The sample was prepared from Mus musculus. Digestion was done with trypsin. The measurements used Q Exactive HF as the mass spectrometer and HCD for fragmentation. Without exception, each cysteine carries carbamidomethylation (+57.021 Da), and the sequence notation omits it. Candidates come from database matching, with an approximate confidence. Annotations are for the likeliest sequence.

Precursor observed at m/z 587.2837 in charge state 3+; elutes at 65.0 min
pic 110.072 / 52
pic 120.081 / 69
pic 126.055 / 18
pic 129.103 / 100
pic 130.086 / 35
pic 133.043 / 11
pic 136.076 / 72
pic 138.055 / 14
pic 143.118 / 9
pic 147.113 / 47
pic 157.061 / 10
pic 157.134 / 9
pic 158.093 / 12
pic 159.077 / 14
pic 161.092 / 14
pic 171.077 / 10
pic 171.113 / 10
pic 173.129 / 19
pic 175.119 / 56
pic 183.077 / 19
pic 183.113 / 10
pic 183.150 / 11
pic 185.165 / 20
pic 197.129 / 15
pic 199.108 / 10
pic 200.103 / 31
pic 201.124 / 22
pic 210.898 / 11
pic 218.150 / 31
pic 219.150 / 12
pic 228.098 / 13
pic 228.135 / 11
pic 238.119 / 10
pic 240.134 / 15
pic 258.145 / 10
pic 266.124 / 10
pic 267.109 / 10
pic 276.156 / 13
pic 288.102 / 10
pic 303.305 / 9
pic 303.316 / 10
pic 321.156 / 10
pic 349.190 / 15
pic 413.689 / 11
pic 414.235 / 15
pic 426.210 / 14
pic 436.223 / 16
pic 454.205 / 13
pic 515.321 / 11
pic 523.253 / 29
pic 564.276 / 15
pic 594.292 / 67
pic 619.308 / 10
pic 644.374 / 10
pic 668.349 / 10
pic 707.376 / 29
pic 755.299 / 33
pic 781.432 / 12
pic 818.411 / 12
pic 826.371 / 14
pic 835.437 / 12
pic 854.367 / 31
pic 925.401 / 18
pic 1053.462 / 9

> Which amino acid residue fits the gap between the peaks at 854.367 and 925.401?
They sit 71.034 apart, and that matches alanine (A) (residue mass 71.037).

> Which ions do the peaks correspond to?
y1 (147.113) | y2 (218.150) | y3 (349.190) | y4 (436.223) | y5 (523.253) | y6 (594.292) | y7 (707.376) | y8 (835.437) | b5 (454.205) | b8 (755.299) | b9 (854.367) | b10 (925.401) | b11 (1053.462) | y1-H2O (129.103) | y1-NH3 (130.086) | y2-NH3 (201.124) | y8-NH3 (818.411) | b2-H2O (171.077) | a2 (161.092) | a5 (426.210) | a9 (826.371) | internal GVA (228.135) | internal AGH (266.124) | imm H (110.072)

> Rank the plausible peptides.
TSAGHEDGVAQLASSMAK (confident)

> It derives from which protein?
Maestro heat-like repeat-containing protein family member 1 (Mroh1, E0CZ22), residues 1296 to 1313.